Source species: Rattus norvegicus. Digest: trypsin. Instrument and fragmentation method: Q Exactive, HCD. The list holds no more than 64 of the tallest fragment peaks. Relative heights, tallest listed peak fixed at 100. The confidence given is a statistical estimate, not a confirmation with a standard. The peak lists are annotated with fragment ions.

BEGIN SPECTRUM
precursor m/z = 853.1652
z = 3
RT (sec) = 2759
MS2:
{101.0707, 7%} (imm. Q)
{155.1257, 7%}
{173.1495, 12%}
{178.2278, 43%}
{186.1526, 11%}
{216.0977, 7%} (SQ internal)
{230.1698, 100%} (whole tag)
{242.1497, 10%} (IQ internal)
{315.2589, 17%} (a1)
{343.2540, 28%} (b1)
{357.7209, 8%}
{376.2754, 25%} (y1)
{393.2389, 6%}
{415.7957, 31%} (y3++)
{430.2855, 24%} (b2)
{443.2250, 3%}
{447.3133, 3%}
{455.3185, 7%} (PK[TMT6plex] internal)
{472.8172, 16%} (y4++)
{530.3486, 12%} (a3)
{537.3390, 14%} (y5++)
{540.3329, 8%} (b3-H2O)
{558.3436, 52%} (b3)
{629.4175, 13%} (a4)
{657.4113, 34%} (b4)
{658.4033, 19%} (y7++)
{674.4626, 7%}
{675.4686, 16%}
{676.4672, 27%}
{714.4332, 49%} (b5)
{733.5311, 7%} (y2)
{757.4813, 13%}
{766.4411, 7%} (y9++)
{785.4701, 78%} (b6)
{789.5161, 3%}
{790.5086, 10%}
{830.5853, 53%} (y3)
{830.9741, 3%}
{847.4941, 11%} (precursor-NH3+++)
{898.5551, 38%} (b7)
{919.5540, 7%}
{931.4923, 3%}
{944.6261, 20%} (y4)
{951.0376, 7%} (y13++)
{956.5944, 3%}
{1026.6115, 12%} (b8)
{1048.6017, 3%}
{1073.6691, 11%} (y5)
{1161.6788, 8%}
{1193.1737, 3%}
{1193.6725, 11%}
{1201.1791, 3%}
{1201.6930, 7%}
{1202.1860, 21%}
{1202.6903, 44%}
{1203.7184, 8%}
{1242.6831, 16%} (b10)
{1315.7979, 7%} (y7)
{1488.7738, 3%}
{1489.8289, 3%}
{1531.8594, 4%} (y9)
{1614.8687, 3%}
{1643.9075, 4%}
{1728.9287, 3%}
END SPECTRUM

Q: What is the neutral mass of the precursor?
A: 2556.474 Da, i.e. (m/z − 1.00728) × 3.

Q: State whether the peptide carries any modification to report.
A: The answer is yes: a TMT 6/10/11-plex tag on the N-terminus, a TMT 6/10/11-plex tag on K16 and a TMT 6/10/11-plex tag on K17.

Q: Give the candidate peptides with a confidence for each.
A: [TMT6plex]-LSQVGAIQTDLEENPK[TMT6plex]K[TMT6plex]
Probability correct: 99%

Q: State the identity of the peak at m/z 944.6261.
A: Identity of m/z 944.6261: y4 - the last 4 residues (NPKK), charge 1+.

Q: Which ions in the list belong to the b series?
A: b1, b2, b3, b4, b5, b6, b7, b8 and b10.

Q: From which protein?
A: Phosducin-like 2 (Pdcl2, F1M610), residues 212 to 228.